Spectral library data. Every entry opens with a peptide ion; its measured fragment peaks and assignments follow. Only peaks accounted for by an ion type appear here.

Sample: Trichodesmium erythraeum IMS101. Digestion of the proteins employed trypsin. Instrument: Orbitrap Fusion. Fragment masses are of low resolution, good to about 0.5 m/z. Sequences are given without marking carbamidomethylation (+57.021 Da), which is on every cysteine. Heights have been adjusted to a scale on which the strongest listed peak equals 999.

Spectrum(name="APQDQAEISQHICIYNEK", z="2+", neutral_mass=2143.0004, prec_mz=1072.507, mz=np.array([141.17, 169.06, 258.09, 276.17, 390.08, 412.16, 540.17, 553.16, 554.27, 611.24, 740.28, 809.25, 826.31, 827.38, 867.30, 939.35, 940.41, 1076.54, 1205.41, 1206.45, 1291.52, 1292.54, 1404.57, 1533.77]), intensity=np.array([356, 255, 299, 352, 557, 471, 388, 811, 237, 301, 503, 338, 999, 357, 316, 389, 266, 891, 376, 259, 886, 248, 347, 411]), ann=["a2", "b2", "y2-H2O", "y2", "y3", "b4", "b5", "y4", "y4 13C", "b6", "b7", "y6-NH3", "y6", "y6 13C", "y14^2", "y7", "b9", "y8", "b11", "b11 13C", "y10", "y10 13C", "y11", "y12"])
How sure: very high, 99%

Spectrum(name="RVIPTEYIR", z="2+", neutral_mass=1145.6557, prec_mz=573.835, mz=np.array([136.12, 175.08, 271.17, 288.15, 341.17, 451.17, 565.79, 696.43, 697.25, 778.32, 779.32, 842.34, 859.41, 860.34, 891.42, 972.50, 990.52]), intensity=np.array([999, 672, 208, 206, 214, 334, 552, 711, 259, 696, 290, 216, 510, 358, 332, 229, 416]), ann=["immonium Y", "y1", "y2-NH3", "y2", "a3 or y5^2", "y3", "precursor-NH3^2", "b6", "b6 13C", "y6", "y6 13C", "b7-NH3", "b7", "b7 13C", "y7", "b8", "y8"])
How sure: very high, 99%

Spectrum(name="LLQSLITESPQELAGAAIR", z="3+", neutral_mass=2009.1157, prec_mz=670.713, mz=np.array([157.05, 175.16, 199.14, 227.14, 355.09, 359.21, 425.15, 430.28, 442.22, 487.25, 488.26, 513.25, 538.27, 541.29, 555.31, 558.31, 559.27, 800.49, 801.44, 911.49, 1025.58, 1026.49, 1112.66]), intensity=np.array([91, 162, 123, 200, 224, 106, 93, 93, 185, 494, 181, 165, 106, 86, 173, 999, 226, 546, 157, 110, 255, 120, 95]), ann=["y1-H2O", "y1", "a2", "b2", "b3", "y3", "b4-NH3", "y4", "b4", "y5", "y5 13C", "y10^2", "b5-NH3", "y6-NH3", "b5", "y6", "y6 13C", "y8", "y8 13C", "y9-NH3", "y10", "y10 13C", "y11"])
How sure: very high, 99%

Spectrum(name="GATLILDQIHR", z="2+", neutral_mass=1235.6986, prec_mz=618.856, mz=np.array([129.21, 175.09, 212.12, 230.12, 312.15, 315.14, 325.16, 343.16, 425.22, 456.25, 536.26, 553.28, 554.28, 668.31, 669.31, 764.41, 781.37, 782.38, 894.47, 895.47, 1007.52]), intensity=np.array([68, 148, 155, 322, 145, 83, 243, 152, 109, 106, 67, 473, 110, 389, 98, 94, 999, 418, 536, 219, 138]), ann=["b2", "y1", "b3-H2O", "b3", "y2", "a4", "b4-H2O", "b4", "y3", "b5", "y4-NH3", "y4", "y4 13C", "y5", "y5 13C", "y6-NH3", "y6", "y6 13C", "y7", "y7 13C", "y8"])
How sure: very high, 99%